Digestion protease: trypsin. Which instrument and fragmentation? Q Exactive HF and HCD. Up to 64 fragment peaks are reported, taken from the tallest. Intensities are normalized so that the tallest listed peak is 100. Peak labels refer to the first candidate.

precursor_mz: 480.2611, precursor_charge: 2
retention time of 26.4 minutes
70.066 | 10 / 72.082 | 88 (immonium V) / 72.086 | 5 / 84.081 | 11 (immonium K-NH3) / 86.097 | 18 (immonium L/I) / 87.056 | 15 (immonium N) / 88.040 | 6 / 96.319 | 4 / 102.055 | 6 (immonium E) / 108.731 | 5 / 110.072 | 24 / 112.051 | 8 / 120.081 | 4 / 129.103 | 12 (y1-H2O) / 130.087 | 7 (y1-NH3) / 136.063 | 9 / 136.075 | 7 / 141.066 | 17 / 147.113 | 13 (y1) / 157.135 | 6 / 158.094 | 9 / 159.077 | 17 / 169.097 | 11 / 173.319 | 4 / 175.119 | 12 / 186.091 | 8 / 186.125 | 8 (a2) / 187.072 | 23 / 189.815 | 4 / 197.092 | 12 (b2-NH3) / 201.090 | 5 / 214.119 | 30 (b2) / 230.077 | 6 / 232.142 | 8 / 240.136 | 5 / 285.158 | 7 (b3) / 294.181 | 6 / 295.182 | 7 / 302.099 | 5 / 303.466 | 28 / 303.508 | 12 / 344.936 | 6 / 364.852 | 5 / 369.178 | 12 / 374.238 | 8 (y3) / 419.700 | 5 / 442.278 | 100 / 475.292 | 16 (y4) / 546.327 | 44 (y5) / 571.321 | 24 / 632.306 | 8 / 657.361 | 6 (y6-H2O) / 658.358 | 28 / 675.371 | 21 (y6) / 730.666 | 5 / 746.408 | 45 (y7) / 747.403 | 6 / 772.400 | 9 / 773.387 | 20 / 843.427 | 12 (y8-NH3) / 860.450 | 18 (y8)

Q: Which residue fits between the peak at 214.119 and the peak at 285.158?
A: The separation is 71.039, consistent with alanine (A) at residue mass 71.037.

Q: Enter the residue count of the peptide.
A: 9 residues long.

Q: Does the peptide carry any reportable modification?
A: Modifications to report: none.

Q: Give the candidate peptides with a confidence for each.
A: VNAEATNLK, secure
Probably mixed in: ADNSEPLGR/2 at m/z 479.73, with y1 175.119, b2 187.072, y2 232.142, y4 442.278, y5 571.321, y6 658.358, y7 772.400